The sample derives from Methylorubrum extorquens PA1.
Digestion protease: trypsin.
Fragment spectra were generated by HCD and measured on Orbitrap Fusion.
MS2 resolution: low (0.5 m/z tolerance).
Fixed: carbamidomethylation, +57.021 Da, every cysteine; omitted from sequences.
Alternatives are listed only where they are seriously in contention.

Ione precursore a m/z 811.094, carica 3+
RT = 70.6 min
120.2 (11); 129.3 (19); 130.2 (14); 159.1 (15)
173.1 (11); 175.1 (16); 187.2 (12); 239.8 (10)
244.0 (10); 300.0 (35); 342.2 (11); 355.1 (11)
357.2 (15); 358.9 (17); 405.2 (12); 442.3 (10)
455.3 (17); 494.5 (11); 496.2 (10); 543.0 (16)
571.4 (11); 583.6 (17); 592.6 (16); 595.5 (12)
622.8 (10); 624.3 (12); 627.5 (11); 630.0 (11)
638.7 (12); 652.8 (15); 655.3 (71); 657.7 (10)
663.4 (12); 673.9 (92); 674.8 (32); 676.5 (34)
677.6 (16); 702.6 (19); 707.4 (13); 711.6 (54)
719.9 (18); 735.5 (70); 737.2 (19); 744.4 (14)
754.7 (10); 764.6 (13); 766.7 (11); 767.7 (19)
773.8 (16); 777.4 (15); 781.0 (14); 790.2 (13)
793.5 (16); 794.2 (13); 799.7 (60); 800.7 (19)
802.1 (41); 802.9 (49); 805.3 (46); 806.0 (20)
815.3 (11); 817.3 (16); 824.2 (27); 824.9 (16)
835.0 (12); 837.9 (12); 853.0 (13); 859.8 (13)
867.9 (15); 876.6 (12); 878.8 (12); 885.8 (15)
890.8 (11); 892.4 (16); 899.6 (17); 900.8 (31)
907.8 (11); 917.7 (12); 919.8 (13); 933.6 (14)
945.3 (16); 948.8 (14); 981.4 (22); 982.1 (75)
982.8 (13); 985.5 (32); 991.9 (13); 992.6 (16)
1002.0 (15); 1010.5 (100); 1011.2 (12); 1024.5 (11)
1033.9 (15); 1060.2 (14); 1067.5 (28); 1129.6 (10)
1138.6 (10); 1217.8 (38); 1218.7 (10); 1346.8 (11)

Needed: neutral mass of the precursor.
The expression (m/z − 1.00728) × 3 evaluates to 2430.260 Da.

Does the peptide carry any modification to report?
No modification to report.

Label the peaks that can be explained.
120.2 [Imm-F]; 175.1 [y(1)]; 239.8 [y(3)^2+]; 300.0 [b(3)]; 627.5 [b(13)^2+]; 638.7 [y(12)^2+]; 673.9 [y(13)^2+ or y(20)^3+]; 702.6 [y(14)^2+]; 711.6 [y(21)^3+]; 735.5 [y(22)^3+]; 766.7 [y(15)^2+]; 805.3 [prec-H2O^3+]; 824.2 [y(16)^2+]; 859.8 [y(17)^2+]; 1010.5 [y(20)^2+ or b(10)-H2O]; 1067.5 [b(11)-H2O]; 1346.8 [y(13)]

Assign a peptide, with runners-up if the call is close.
* LDALGPFADKGAPTASGLAAEFRR 0.99

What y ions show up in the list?
y1, y3, y12, y13, y14, y15, y16, y17, y21 and y22.

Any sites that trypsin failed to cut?
The number of missed sites is 2: after K10 and R23.